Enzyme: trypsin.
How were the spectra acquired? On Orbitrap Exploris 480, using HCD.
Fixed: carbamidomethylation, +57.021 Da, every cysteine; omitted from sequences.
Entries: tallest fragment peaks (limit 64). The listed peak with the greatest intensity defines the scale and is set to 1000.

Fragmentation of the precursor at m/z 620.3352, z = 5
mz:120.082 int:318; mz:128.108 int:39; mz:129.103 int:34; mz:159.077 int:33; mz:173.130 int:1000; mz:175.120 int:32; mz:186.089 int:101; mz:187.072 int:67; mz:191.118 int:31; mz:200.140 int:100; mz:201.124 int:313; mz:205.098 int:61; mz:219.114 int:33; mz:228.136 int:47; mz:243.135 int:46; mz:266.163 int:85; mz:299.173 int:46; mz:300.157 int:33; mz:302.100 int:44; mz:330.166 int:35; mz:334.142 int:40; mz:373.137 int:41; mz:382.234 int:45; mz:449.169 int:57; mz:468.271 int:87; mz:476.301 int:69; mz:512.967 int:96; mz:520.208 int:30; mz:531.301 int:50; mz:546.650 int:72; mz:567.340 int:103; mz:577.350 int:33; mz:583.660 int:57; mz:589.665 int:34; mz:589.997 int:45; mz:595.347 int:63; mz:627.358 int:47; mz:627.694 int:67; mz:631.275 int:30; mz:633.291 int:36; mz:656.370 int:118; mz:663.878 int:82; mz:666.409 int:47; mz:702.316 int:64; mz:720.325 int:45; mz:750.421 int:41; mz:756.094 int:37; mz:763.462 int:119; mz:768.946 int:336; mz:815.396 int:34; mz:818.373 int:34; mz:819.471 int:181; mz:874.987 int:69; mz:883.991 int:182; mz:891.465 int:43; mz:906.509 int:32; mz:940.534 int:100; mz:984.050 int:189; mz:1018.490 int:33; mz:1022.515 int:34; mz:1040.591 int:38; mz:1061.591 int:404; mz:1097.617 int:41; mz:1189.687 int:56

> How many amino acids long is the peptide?
Its length is 29 residues.

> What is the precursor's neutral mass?
Neutral mass: 3096.640 Da; formula: (m/z − 1.00728) × 5.

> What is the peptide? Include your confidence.
SIFGEDALANLSIETPLHKPNSPVVGHVR - high

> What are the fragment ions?
173.130 is a2, 1061.591 is y10, 768.946 is y14(2+), 120.082 is imm F, 201.124 is b2, 984.050 is y18(2+), 883.991 is y16(2+), 819.471 is y15(2+), 763.462 is y7, 656.370 is y18(3+), 567.340 is y5, 186.089 is int(AN), 200.140 is int(NL-CO), 940.534 is y17(2+), 512.967 is y14(3+), 468.271 is y4, 266.163 is int(HK), 663.878 is y12(2+), 546.650 is y15(3+), 476.301 is int(PLHK), 874.987 is y16-H2O(2+), 187.072 is int(GE), 627.694 is y17(3+)+i, 702.316 is b7-H2O, 595.347 is y11(2+), 205.098 is int(FG), 449.169 is int(FGED), 1189.687 is y11, 531.301 is y10(2+), 666.409 is y6, 627.358 is y17(3+), 228.136 is int(NL), 243.135 is int(IE), 299.173 is int(LAN), 589.997 is y16(3+)+i, 720.325 is b7, 382.234 is y7(2+), 302.100 is int(GED), 373.137 is int(GEDA), 1097.617 is y20(2+), 334.142 is int(FGE), 1040.591 is y19(2+), 330.166 is int(SIE), 589.665 is y16(3+), 815.396 is b8-H2O, 159.077 is int(GE-CO), 300.157 is int(DAL), 1018.490 is b10, 175.120 is y1, 631.275 is b6-H2O

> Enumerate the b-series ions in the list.
b2, b7 and b10.

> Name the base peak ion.
At m/z 173.130: a2, corresponding to the first 2 residues (SI), charge 1+, minus CO.

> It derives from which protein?
Coatomer subunit beta (LOC113506395, A0A7E5WW29), residues 894 to 922; number of other genes with the same peptide: 1.